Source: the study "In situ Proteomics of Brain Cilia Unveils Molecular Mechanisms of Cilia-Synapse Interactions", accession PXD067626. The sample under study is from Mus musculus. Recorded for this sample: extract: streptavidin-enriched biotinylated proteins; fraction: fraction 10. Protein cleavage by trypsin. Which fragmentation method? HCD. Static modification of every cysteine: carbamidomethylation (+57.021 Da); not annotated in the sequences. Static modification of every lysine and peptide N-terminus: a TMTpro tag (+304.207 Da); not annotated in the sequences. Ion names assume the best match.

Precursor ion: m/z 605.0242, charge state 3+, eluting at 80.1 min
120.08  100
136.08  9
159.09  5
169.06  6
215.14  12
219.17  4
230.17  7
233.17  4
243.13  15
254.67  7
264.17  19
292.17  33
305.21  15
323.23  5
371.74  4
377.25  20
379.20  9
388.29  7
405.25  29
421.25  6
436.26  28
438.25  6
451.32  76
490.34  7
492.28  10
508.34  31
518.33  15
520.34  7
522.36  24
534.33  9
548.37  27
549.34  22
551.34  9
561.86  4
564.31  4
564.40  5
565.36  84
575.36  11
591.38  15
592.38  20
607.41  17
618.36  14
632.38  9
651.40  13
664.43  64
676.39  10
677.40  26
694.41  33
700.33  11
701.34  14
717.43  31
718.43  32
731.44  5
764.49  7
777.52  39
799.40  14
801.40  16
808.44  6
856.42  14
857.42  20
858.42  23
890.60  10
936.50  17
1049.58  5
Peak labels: cleaved tag 305.21, b1 436.26, y1 451.32, y2 522.36, b2 564.31, y3 651.40, b3 677.40, y4 764.49, b4 808.44, b5 936.50, b6 1049.58
Potential peptides:
1. MQLMQILEAK, almost certain, 99%
Chemical formula: C68[13C]14H143N15[15N]4O21S2; Error: +0.5 ppm; Intensity explained: 19%; Bond coverage: 9 of 9; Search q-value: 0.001; Protein match: Protein furry homolog (Fry, E9Q8I9); Protein positions: 1278-1287; Organism: Mus musculus; Termini: one end was not made by the enzyme; Residues whose order the peaks leave open: none